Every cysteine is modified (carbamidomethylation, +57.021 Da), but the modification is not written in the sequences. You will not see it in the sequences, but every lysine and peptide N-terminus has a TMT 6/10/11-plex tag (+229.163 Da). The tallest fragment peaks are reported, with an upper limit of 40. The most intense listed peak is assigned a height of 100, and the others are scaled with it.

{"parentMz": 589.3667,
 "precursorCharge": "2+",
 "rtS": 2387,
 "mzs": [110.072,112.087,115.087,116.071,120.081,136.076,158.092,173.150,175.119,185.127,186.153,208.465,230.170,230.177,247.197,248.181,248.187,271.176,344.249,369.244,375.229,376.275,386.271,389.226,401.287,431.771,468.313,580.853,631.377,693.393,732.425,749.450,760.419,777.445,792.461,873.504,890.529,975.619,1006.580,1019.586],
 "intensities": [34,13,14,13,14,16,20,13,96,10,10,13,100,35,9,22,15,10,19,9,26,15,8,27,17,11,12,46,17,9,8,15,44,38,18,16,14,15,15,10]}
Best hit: RVYEILR
ID confidence: secure
Competing matches: n/a
Chemical formula: C51[13C]4H93N14[15N]O13; Error: +0.6 ppm; Intensity explained: 62%; Cleavages seen: 5 of 6; Measured neutral mass: 1176.719 Da; Order taken from the database: Y3-E4
What each peak is:
175.119	y1
401.287	y3
693.393	y5
792.461	y6
386.271	b1
777.445	b4
389.226	b4^2
890.529	b5
158.092	y1-NH3
271.176	y2-NH3
468.313	b2-NH3
631.377	b3-NH3
760.419	b4-NH3
873.504	b5-NH3
749.450	a4
580.853	prec-NH3^2
112.087	immonium R-NH3
136.076	immonium Y
230.170	tag ion

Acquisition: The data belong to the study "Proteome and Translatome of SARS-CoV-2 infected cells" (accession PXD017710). Sample species: Homo sapiens. Sample details: run type: fraction series; material: cells; fraction: 5. Digested with trypsin. Note that the data were acquired on Q Exactive HF with HCD fragmentation.